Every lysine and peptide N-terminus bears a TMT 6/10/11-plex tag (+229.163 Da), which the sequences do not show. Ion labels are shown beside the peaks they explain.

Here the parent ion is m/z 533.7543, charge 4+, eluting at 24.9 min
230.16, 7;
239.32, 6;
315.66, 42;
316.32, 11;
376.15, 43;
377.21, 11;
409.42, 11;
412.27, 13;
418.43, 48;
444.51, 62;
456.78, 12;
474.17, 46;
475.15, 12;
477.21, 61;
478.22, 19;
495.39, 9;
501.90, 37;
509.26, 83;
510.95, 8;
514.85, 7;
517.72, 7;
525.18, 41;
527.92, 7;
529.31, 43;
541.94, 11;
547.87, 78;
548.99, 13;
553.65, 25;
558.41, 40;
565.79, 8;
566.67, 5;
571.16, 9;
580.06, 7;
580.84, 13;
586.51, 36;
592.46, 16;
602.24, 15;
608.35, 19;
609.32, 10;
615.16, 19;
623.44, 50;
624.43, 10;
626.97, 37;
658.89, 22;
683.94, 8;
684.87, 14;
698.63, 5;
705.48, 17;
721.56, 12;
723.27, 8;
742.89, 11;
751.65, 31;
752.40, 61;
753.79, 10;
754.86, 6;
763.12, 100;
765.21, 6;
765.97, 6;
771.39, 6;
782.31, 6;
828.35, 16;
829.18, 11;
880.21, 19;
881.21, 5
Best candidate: unidentified
Observed mass: 2130.988 Da

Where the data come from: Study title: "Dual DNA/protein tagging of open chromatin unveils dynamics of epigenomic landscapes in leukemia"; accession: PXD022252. The sample was sourced from Homo sapiens. Sample conditions: material: nuclear lysate; extract: streptavidin enrichment of biotin-tagged chromatin proteins. Enzyme used for proteolysis: trypsin. Run on LTQ Orbitrap, fragmented with CID. The fragment scans are low resolution (about ±0.5 m/z).